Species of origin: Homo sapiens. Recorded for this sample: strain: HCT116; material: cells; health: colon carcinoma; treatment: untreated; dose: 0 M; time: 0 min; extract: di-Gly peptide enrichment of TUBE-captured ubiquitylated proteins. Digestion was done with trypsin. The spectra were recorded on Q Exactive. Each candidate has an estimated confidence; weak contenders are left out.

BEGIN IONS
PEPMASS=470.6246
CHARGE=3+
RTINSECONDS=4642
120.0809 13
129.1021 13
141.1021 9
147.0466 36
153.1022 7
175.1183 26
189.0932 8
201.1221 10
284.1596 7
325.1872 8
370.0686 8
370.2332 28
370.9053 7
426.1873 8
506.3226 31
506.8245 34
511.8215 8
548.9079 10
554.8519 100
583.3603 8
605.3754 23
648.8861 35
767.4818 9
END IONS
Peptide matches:
1) LSTPAGVQVILRR, probable
Mods: none | Chemical formula: C62H112N20O17 | Error: +0.4 ppm | Matched intensity: 70% | Bonds covered: 5 of 12 | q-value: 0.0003 | Protein's organism: Homo sapiens | Observed mass: 1408.852 Da | Stretches of unproven order: A5-R12
Marked peaks:
175.1183,y(1)
506.3226,y(9)++
554.8519,y(10)++
370.2332,y(10)+++
605.3754,y(11)++
648.8861,y(12)++
201.1221,b(2)
767.4818,y(6)-NH3
284.1596,b(3)-H2O
325.1872,PAGV internal
506.8245,y(9)++ isotope